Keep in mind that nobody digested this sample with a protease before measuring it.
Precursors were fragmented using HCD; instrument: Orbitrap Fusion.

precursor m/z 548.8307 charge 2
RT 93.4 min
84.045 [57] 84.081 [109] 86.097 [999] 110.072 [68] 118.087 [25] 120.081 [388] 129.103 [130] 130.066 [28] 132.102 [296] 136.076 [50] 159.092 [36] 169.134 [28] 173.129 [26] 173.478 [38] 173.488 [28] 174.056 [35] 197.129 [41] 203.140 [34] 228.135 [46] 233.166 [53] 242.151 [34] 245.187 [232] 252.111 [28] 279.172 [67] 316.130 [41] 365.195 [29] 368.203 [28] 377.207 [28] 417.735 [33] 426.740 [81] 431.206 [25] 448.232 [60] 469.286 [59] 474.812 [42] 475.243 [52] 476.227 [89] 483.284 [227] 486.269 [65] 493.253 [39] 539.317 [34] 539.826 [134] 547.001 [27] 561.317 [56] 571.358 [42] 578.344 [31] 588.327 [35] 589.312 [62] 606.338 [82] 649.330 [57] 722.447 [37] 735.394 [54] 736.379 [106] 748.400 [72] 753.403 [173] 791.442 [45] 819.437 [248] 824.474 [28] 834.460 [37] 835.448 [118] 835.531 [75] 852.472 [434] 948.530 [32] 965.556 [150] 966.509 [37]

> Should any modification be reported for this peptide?
No, there is none to report.

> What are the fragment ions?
{"y(1) +I": 132.102, "y(2) +L": 245.187, "b(2) +QL": 242.151, "b(4) +NH": 493.253, "b(5) +L": 606.338, "b(6) +F": 753.403, "b(6)++": 377.207, "b(7) +V": 852.472, "b(7)++": 426.740, "b(8) +L": 965.556, "b(8)++": 483.284, "b(4)-H2O": 475.243, "b(4)-NH3": 476.227, "b(5)-H2O": 588.327, "b(5)-NH3": 589.312, "b(6)-H2O": 735.394, "b(6)-NH3": 736.379, "b(6)-H2O++": 368.203, "b(7)-H2O": 834.460, "b(7)-NH3": 835.448, "b(7)-H2O++": 417.735, "b(8)-NH3": 948.530, "a(5)": 578.344, "prec-H2O++": 539.826, "internal LN": 228.135, "internal NH": 252.111, "internal LNH": 365.195, "immonium Q-NH3": 84.045, "immonium L/I": 86.097, "immonium H": 110.072, "immonium F": 120.081}

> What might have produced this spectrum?
QLNHLFVLI - high, 99%

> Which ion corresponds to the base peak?
For m/z 86.097, the assignment is immonium L/I: the immonium ion of leucine or isoleucine.

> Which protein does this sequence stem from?
Ubiquitin carboxyl-terminal hydrolase 24 (USP24, Q9UPU5), residues 508 to 516.

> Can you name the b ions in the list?
b2, b4, b5, b6, b7 and b8.